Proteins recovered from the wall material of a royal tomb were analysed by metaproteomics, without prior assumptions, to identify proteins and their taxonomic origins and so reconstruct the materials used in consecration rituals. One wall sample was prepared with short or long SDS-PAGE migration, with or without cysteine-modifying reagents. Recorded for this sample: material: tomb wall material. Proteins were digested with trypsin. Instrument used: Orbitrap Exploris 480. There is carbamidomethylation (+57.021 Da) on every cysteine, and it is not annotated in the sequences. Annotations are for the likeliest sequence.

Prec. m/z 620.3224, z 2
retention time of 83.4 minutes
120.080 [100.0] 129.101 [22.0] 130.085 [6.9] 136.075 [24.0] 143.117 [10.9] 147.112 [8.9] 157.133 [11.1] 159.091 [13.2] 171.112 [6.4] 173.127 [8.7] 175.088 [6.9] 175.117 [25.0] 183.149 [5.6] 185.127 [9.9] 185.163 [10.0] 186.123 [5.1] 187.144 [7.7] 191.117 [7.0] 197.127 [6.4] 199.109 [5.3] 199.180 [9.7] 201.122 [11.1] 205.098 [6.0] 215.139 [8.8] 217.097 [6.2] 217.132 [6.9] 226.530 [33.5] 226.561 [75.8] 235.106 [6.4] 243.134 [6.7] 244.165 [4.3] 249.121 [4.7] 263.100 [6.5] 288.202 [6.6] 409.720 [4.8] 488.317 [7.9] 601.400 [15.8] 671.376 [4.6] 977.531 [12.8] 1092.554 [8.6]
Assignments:
120.08  F immonium
175.12  y1
235.11  a2
263.10  b2
288.20  y2
488.32  y4
601.40  y5
977.53  y8
1092.55  y9
Proposed sequence: FDDNFLTVLR
Match probability: 0.99
Modified residues: none; Chemical formula: C57H86N14O17; Precursor mass error: +0.6 ppm; Explained intensity: 35%; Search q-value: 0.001; Neutral mass: 1238.630 Da; Order taken from the database: D3-F5, T7-V8